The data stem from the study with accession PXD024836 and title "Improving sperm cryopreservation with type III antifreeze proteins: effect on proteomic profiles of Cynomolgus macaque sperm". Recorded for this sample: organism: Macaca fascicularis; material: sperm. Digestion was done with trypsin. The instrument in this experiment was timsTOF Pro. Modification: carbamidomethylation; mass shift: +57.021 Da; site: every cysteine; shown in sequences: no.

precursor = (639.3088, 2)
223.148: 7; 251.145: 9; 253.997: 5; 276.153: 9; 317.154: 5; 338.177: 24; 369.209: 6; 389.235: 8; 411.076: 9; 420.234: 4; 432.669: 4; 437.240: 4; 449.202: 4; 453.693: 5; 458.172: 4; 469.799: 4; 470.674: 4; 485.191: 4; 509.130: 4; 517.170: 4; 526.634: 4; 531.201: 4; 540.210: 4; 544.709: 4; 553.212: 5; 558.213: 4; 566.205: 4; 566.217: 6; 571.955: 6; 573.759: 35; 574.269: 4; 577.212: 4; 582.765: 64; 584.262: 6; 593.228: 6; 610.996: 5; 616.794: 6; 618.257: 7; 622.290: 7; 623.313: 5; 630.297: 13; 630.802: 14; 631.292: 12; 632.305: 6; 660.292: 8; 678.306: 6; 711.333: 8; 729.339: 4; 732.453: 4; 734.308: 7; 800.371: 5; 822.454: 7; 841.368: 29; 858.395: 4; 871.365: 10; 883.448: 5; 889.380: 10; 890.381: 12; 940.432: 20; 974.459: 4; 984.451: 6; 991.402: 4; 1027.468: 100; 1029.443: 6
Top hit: LHSVYECIEK (very high)
Chemical formula: C56H88N14O18S | Theoretical neutral mass: 1276.6122 Da | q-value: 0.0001 | Observed mass: 1276.603 Da | Termini: one end was not made by the enzyme
Peak assignments: {"b2": 251.15, "y2": 276.15, "b3": 338.18, "y3": 389.24, "y9-H2O(2+)": 573.76, "y9(2+)": 582.77, "prec-H2O(2+)": 630.30, "prec-H2O(2+) M+1": 630.80, "y5-H2O": 660.29, "y5": 678.31, "b6-H2O": 711.33, "y6": 841.37, "b7-H2O": 871.37, "b7": 889.38, "y7": 940.43, "b8-H2O": 984.45, "y8": 1027.47}